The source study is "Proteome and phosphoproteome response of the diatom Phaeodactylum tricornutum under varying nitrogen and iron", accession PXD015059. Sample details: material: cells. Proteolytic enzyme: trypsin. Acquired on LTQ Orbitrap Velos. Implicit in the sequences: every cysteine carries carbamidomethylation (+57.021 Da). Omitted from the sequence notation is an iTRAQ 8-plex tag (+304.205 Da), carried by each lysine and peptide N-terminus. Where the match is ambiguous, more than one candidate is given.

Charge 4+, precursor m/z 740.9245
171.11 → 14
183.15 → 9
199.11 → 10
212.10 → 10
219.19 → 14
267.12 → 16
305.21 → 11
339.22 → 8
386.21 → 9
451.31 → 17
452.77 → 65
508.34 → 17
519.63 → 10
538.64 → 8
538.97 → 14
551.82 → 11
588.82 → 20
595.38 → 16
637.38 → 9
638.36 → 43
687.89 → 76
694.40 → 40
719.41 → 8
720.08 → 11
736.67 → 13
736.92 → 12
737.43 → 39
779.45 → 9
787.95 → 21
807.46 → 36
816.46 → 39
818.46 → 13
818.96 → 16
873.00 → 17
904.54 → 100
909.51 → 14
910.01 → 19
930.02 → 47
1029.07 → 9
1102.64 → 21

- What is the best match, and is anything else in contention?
  RAVPNGNYVVVTGINPTPLGEGK
ID confidence: high

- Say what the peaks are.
  171.11 int AV, 199.11 int PT, 212.10 int PN, 305.21 whole tag, 451.31 y1, 452.77 y6++, 508.34 y2, 551.82 y8++, 588.82 b8++, 637.38 y3, 638.36 b9++, 687.89 b10++, 694.40 y4, 736.67 p-NH3++++, 736.92 p-NH3++++ 13C, 737.43 b11++, 787.95 b12++, 807.46 b13-H2O++, 816.46 b13++, 873.00 b14++, 904.54 y6, 930.02 b15++, 1029.07 b17++, 1102.64 y8

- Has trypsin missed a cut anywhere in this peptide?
  Missed after R1; count 1.

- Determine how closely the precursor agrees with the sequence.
  With a calculated m/z of 740.9249, the error comes to -0.5 ppm.